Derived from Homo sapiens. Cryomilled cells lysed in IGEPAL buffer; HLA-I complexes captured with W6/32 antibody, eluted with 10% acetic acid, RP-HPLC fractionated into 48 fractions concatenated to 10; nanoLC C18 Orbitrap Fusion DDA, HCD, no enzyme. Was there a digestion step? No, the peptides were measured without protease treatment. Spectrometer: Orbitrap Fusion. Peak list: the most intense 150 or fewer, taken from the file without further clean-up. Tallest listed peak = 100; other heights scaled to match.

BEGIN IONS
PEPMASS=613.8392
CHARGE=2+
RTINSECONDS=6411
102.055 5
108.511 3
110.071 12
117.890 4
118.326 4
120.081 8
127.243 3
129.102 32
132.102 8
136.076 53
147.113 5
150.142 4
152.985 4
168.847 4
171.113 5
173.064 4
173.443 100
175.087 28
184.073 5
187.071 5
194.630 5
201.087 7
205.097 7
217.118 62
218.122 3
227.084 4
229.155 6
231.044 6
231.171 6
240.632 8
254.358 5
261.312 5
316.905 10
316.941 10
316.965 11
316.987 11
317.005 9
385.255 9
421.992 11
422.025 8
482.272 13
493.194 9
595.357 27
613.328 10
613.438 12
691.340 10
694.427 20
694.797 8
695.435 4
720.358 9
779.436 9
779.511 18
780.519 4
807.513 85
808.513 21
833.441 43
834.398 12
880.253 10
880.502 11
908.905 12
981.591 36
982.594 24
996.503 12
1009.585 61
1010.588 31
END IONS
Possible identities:
1. KVYVDDIYVI [probable]
Elemental formula: C59H91N11O17
Monoisotopic mass: 1225.6594 Da
Matched intensity: 13%
Backbone bonds with an ion: 4 of 9
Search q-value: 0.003
From protein: Outer kinetochore KNL1 complex subunit KNL1 (KNL1, Q8NG31)
Species: Homo sapiens
Peaks accounted for: 136.076 -> imm Y; 833.441 -> b7; 996.503 -> b8; 720.358 -> b6; 132.102 -> y1; 231.171 -> y2